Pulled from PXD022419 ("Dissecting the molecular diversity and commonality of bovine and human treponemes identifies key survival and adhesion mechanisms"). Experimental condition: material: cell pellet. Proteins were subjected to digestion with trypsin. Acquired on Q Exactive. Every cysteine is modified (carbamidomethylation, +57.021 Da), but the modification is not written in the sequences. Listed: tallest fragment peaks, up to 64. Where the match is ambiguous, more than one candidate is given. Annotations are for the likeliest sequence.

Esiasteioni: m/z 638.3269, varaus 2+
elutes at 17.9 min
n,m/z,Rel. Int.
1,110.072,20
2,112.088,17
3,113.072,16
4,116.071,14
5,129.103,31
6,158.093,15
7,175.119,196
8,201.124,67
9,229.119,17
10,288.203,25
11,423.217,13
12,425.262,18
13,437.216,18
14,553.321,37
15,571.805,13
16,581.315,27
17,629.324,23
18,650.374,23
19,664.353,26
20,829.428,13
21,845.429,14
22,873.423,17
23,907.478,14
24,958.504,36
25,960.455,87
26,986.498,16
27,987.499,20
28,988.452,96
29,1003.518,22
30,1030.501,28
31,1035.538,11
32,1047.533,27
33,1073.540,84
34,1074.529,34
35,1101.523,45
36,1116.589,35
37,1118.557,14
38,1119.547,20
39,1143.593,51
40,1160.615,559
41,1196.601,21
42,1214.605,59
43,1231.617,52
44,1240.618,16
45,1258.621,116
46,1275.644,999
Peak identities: 175.119 = y1 | 288.203 = y2 | 425.262 = y3 | 553.321 = y4 | 1047.533 = y9 | 1160.615 = y10 | 229.119 = b2 | 988.452 = b9 | 1101.523 = b10 | 158.093 = y1-17 | 1030.501 = y9-17 | 1143.593 = y10-17 | 571.805 = y10-18^2 | 201.124 = a2 | 960.455 = a9 | 1073.540 = a10 | 629.324 = parent-18^2 | 1275.644 = parent | 110.072 = immonium H | 112.088 = immonium R-17
Interpretation: DLGTGKEQHIR with a sodium ion in place of a proton (+21.982 Da) (unlocalised) - 0.90